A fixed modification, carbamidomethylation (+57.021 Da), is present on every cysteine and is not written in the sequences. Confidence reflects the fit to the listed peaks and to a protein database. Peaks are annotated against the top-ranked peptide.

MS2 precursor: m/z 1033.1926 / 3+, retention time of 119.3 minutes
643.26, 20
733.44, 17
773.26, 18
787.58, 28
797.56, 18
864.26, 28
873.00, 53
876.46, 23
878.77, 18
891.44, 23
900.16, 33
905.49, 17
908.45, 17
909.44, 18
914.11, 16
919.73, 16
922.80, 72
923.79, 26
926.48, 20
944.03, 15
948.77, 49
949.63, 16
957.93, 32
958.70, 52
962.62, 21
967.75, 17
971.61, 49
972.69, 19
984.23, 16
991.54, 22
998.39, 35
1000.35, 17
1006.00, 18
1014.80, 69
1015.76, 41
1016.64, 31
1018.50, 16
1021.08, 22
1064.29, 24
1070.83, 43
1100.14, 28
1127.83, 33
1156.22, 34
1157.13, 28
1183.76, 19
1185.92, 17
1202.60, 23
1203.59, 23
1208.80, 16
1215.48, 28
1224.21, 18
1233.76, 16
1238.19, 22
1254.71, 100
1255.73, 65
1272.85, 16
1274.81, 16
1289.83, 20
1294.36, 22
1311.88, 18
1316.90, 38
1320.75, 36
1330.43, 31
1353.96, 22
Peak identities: 787.58 -> y7 | 971.61 -> y9 +AL | 1183.76 -> y11 +IV | 1254.71 -> y12 +A | 1353.96 -> y13 +V | 948.77 -> y17^2 | 1208.80 -> y21^2 | 1272.85 -> y22^2 +Q | 1202.60 -> b10 | 873.00 -> b14^2 | 922.80 -> b15^2 +V | 957.93 -> b16^2 +A | 1014.80 -> b17^2 +I | 1064.29 -> b18^2 +V | 1156.22 -> b20^2 +AL | 1294.36 -> b22^2 +YL | 1070.83 -> y10 or y19^2 | 972.69 -> y9 isotope | 1255.73 -> y12 isotope
Putative peptide: TNDK[Label:13C(6)15N(2)]SQYLEDYNQHVAIVALYLANGNK[Label:13C(6)15N(2)]
Certainty: very high, 99%
Other possibilities: n/a
Modified residues: a heavy SILAC label on K4 and a heavy SILAC label on K27
Matched intensity: 42%
Cleavages seen: 10 of 26
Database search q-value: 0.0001
Neutral mass: 3096.556 Da
Order taken from the database: T1-S5, Y7-D10, Y11-H14, A19-L20, Y21-L22, A23-K27

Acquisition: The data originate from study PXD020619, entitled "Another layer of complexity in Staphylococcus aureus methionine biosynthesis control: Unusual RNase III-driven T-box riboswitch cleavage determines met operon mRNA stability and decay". Derived from Staphylococcus aureus subsp. aureus str. Newman. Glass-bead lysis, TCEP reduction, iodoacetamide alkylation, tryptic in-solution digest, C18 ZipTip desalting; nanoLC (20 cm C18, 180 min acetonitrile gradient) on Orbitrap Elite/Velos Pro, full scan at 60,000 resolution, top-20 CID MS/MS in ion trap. Digestion was done with trypsin. The peptide ions were fragmented by CID. Low-resolution MS/MS; allow 0.5 m/z on fragment masses.